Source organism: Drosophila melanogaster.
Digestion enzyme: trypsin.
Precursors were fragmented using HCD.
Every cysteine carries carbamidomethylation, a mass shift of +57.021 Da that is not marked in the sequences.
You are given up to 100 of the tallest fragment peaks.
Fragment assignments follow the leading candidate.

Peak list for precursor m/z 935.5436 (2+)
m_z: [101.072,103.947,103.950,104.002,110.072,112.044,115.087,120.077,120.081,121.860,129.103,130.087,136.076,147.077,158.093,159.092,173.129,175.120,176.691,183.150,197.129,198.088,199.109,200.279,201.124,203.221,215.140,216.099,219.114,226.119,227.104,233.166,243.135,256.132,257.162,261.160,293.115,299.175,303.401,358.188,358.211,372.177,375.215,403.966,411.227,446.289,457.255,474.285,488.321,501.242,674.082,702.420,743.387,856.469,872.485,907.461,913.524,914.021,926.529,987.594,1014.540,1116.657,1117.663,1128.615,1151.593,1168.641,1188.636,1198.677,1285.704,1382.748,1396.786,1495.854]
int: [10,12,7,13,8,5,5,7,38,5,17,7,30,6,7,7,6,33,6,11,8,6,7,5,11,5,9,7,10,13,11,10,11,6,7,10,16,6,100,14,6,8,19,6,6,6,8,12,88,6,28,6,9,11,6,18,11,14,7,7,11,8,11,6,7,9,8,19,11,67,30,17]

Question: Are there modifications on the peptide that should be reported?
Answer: The answer is no.

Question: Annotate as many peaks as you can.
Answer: 175.120 y1 +R, 488.321 y4 +LTV, 702.420 y6 +VD, 987.594 y9 +VSV, 1198.677 y11 +PN, 1396.786 y13 +PT, 219.114 b2 +AF, 375.215 b3 +R, 474.285 b4 +V, 1168.641 b11, 1382.748 b13 +VD, 158.093 y1-NH3, 257.162 y2-NH3, 358.211 y3-NH3, 358.188 b3-NH3, 457.255 b4-NH3, 446.289 a4, 926.529 parent-H2O 2+, 173.129 internal TV-CO, 197.129 internal VP, 199.109 internal PT, 201.124 internal TV, 215.140 internal LT, 120.081 Imm-F

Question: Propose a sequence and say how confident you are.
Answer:
1) AFRVPTPNVSVVDLTVR - 0.90